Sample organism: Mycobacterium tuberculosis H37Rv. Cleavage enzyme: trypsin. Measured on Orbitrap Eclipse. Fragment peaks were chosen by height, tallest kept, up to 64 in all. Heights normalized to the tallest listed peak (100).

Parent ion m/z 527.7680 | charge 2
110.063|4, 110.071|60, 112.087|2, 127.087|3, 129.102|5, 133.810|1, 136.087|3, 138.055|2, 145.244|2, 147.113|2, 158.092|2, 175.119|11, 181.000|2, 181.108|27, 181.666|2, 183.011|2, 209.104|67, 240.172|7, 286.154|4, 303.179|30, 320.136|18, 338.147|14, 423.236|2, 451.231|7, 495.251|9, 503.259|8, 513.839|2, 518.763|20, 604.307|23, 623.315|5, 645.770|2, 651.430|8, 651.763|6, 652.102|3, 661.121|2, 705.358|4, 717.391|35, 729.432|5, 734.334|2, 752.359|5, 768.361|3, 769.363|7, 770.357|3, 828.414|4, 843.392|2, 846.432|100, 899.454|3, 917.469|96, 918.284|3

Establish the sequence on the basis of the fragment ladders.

Given a precursor m/z of 527.7680 and a charge of 2+, the neutral mass equals 1053.521 Da.

Here is the y series, read from the C-terminus and starting from water plus a proton (19.018):
y1 175.119: +156.101 = R
y2 303.179: +128.060 = Q
y4 503.259: +200.080 = a gap that may be A + E (this step gives no order)
y5 604.307: +101.048 = T
y6 717.391: +113.084 = L/I
y7 846.432: +129.041 = E
y8 917.469: +71.037 = A
What is left from the last y ion to MH+: 137.06 = H

b ions, from the N-terminus, starting at a proton (1.007):
b2 209.104: +208.097 = a gap that may be A + H (this step gives no order)
b3 338.147: +129.043 = E
b4 451.231: +113.084 = L/I
b6 623.315: +172.084 = a gap that may be A + T (this step gives no order)
b7 752.359: +129.044 = E
Between the last b ion and the whole peptide (MH+ - H2O): 284.16 = a gap that may be Q + R (this step gives no order)

From b 623.315, y 503.259 and the neutral mass: 71.04 = A

Matched to HAELTAEQR, 1053.520 Da calc. These steps cannot tell L from I.

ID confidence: confident
Interpreted peaks: y7 846.432; y8 917.469; b2 209.104; imm H 110.071; y6 717.391; y2 303.179; a2 181.108; y5 604.307; parent-H2O++ 518.763; b3-H2O 320.136; b3 338.147; y1 175.119; y4 503.259; b4 451.231; b7 752.359; b6 623.315; y2-NH3 286.154; y8-H2O 899.454; a4 423.236; y1-NH3 158.092; imm R-NH3 112.087